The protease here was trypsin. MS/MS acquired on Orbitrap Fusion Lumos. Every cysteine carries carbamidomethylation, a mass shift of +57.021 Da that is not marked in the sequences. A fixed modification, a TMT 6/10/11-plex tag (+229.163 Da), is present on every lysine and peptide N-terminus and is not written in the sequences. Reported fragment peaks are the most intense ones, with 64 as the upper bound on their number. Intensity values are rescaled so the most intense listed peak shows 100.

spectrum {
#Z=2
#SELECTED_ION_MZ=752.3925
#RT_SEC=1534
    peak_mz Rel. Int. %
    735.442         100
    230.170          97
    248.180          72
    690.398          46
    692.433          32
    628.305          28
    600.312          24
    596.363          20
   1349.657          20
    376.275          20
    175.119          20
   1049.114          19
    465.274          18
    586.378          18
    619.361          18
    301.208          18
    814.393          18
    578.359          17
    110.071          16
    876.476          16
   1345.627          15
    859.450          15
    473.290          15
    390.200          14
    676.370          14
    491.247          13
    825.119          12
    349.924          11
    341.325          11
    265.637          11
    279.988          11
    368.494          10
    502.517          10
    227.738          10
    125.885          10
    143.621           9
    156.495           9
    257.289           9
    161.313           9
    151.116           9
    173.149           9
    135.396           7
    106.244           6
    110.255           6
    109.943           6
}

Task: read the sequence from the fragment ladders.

Precursor neutral mass is 1502.770 Da (m/z 752.3925, charge state 2+).

From a start of water plus a proton (19.018), the y ions read from the C-terminal end:
y1 376.275: +357.257 = K(+229.16)
y ion 619.361: +243.086 = possibly D + Q, or E + N, or G + W (order not shown)
y ion 690.398: +71.037 = A
y ion 876.476: +186.078 = W
How far from the last y ion to MH+? 627.30 = unidentified residues

b series | from N-terminus | start H+ (1.007):
b1 390.200: +389.193 = C(+57.02) with the terminal +229.16
b2 491.247: +101.047 = T
b3 628.305: +137.058 = H
b4 814.393: +186.088 = W

From these steps alone: CTHWA[243.086]K.

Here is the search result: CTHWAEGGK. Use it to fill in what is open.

EGG accounts for the 243.086 gap (calc. 243.086).
The peptide's calculated mass is 1502.771 Da.

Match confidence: 0.99
Matched peaks: 376.275: y1, 619.361: y4, 690.398: y5, 876.476: y6, 390.200: b1, 491.247: b2, 628.305: b3, 814.393: b4, 473.290: y3-NH3, 859.450: y6-NH3, 600.312: a3, 110.071: immonium H, 230.170: cleaved tag